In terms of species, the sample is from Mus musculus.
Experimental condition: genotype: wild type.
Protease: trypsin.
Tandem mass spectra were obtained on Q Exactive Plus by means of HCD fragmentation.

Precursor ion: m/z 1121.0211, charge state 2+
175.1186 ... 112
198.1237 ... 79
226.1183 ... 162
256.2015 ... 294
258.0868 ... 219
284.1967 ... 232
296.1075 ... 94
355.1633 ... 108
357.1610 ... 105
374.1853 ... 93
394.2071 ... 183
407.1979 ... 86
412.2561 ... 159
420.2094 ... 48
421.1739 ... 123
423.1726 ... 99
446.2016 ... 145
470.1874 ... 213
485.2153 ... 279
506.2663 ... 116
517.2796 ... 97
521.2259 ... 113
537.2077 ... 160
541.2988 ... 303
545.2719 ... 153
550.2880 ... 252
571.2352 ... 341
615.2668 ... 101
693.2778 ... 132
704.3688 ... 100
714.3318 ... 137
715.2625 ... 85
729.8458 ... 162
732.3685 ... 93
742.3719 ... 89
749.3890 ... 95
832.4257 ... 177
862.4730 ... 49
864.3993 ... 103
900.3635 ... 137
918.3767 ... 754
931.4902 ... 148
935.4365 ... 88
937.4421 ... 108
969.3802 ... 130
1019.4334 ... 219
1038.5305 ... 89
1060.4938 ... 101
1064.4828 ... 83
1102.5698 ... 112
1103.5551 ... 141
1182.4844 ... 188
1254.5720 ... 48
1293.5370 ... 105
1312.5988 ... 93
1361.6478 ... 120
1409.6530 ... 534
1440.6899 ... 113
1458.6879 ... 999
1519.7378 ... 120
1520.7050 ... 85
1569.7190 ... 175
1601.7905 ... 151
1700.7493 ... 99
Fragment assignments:
m/z 521.2259: y5+
m/z 693.2778: y7+
m/z 918.3767: y9+
m/z 1019.4334: y10+
m/z 1182.4844: y11+
m/z 1700.7493: y15+
m/z 284.1967: b2+
m/z 412.2561: b3+
m/z 541.2988: b4+
m/z 704.3688: b5+
m/z 832.4257: b6+
m/z 931.4902: b7+
m/z 900.3635: y9-H2O+
m/z 1293.5370: y12-NH3+
m/z 256.2015: a2+
m/z 421.1739: int. QEY
Suggested sequence: [+57.0215]-ILQEYQVQYTPQGDSDDGK
Estimated probability: 75%
Measured neutral mass: 2240.028 Da